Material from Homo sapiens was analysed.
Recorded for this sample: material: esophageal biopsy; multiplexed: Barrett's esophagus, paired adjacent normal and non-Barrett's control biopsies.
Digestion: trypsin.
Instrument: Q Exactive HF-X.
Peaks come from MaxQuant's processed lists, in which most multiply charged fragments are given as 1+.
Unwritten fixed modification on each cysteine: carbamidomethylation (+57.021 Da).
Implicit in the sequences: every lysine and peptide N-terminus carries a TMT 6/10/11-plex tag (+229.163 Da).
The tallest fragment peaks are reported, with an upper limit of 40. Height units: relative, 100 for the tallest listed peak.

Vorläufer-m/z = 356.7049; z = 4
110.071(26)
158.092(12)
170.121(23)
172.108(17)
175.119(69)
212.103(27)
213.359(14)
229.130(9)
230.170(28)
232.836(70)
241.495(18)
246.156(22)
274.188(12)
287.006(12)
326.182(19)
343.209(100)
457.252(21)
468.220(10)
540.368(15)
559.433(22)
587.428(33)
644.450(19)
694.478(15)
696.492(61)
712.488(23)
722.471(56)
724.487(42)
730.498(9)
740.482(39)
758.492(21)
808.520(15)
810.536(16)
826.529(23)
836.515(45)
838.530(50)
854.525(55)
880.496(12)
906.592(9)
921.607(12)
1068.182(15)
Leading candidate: HSNRPSIEVR
Confidence: possible
Other contenders: KGFPCEAR at M+1 (unlikely)
The fragments do not clearly separate these candidates.
Precursor neutral mass: 1422.790 Da
Peak labels for the leading candidate:
110.071 → imm(H)
158.092 → y1-NH3
175.119 → y1
230.170 → whole tag
274.188 → y2